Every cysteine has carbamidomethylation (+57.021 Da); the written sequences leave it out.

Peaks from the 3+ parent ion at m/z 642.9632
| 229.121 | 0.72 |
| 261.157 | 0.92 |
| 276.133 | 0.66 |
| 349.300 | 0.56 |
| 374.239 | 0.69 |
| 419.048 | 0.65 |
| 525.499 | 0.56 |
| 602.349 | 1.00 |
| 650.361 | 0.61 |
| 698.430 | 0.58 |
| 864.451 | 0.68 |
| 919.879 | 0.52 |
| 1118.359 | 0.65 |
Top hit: EWFQLDDEDFDLLNK
Assignment confidence: probable, 90%
Next best: -
Mods: none
Elemental formula: C88H123N19O30
Mass error: -0.3 ppm
Intensity explained: 37%
Bond coverage: 4 of 14
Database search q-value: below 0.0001
Taxon: Saccharomyces cerevisiae
Order taken from the database: E1-E8, D9-F10, D11-L12, N14-K15
Annotation: y5 (602.349), y2 (261.157), y3 (374.239), y7 (864.451)

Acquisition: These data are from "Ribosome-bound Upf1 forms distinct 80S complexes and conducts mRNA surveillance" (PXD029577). Organism of origin: Saccharomyces cerevisiae. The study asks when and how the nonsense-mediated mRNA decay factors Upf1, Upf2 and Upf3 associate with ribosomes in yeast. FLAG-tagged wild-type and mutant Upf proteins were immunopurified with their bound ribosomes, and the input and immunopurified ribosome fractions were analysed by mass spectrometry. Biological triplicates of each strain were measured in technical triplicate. Recorded for this sample: method: Orbitrap Fusion Lumos, C-terminal FLAG tag dataset. The digesting enzyme was trypsin.